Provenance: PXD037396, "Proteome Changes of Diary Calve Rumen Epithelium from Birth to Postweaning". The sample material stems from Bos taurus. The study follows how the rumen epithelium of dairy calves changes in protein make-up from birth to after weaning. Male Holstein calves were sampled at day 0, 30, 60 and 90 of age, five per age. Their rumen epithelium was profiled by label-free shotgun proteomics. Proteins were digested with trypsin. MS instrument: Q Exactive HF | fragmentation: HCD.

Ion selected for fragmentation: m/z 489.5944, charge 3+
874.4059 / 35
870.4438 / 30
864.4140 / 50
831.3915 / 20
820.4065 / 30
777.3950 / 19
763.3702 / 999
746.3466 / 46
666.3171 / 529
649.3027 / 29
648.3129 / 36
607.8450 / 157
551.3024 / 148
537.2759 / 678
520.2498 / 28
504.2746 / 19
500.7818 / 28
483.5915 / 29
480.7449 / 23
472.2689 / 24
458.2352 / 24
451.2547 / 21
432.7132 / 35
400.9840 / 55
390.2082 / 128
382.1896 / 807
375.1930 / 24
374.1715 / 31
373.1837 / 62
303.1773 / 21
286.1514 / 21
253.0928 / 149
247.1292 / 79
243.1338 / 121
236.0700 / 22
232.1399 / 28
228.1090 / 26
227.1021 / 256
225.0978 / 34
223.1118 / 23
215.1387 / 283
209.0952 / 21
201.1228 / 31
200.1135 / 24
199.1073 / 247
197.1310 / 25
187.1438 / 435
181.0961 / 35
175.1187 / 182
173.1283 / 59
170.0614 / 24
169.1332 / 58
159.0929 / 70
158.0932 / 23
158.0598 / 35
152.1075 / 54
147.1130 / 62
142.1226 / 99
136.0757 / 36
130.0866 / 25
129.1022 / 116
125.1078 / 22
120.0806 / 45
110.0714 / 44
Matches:
- DHLTLSVSRPEGR (probable)
Precursor mass error: -1.6 ppm
Share of listed intensity explained: 13%
Backbone bonds with an ion: 8 of 12
Protein: PDZ and LIM domain protein 4 (PDLIM4, Q3T005)
Residues: 74-86
Organism: Bos taurus
Measured neutral mass: 1465.761 Da
Residues whose order the peaks leave open: L5-R9
Marked peaks:
874.4059 / 35 "unassigned"
870.4438 / 30 "y8-NH3"
864.4140 / 50 "unassigned"
831.3915 / 20 "unassigned"
820.4065 / 30 "unassigned"
777.3950 / 19 "unassigned"
763.3702 / 999 "unassigned"
746.3466 / 46 "unassigned"
666.3171 / 529 "unassigned"
649.3027 / 29 "unassigned"
648.3129 / 36 "unassigned"
607.8450 / 157 "y11^2"
551.3024 / 148 "y10^2"
537.2759 / 678 "unassigned"
520.2498 / 28 "unassigned"
504.2746 / 19 "unassigned"
500.7818 / 28 "y9^2"
483.5915 / 29 "precursor-H2O^3"
480.7449 / 23 "unassigned"
472.2689 / 24 "unassigned"
458.2352 / 24 "y4"
451.2547 / 21 "y12^3"
432.7132 / 35 "unassigned"
400.9840 / 55 "unassigned"
390.2082 / 128 "unassigned"
382.1896 / 807 "unassigned"
375.1930 / 24 "unassigned"
374.1715 / 31 "unassigned"
373.1837 / 62 "unassigned"
303.1773 / 21 "unassigned"
286.1514 / 21 "unassigned"
253.0928 / 149 "b2"
247.1292 / 79 "unassigned"
243.1338 / 121 "unassigned"
236.0700 / 22 "unassigned"
232.1399 / 28 "y2"
228.1090 / 26 "unassigned"
227.1021 / 256 "unassigned"
225.0978 / 34 "a2"
223.1118 / 23 "unassigned"
215.1387 / 283 "unassigned"
209.0952 / 21 "unassigned"
201.1228 / 31 "unassigned"
200.1135 / 24 "unassigned"
199.1073 / 247 "unassigned"
197.1310 / 25 "unassigned"
187.1438 / 435 "unassigned"
181.0961 / 35 "y3^2"
175.1187 / 182 "y1"
173.1283 / 59 "unassigned"
170.0614 / 24 "unassigned"
169.1332 / 58 "unassigned"
159.0929 / 70 "unassigned"
158.0932 / 23 "y1-NH3"
158.0598 / 35 "unassigned"
152.1075 / 54 "unassigned"
147.1130 / 62 "unassigned"
142.1226 / 99 "unassigned"
136.0757 / 36 "unassigned"
130.0866 / 25 "unassigned"
129.1022 / 116 "unassigned"
125.1078 / 22 "unassigned"
120.0806 / 45 "unassigned"
110.0714 / 44 "imm(H)"
Probably co-isolated: LTPEFSQR, charge 2, m/z 489.26; its peaks: 215.1387 [b2], 303.1773 [y2], 390.2082 [y3], 537.2759 [y4], 666.3171 [y5], 763.3702 [y6], 864.4140 [y7]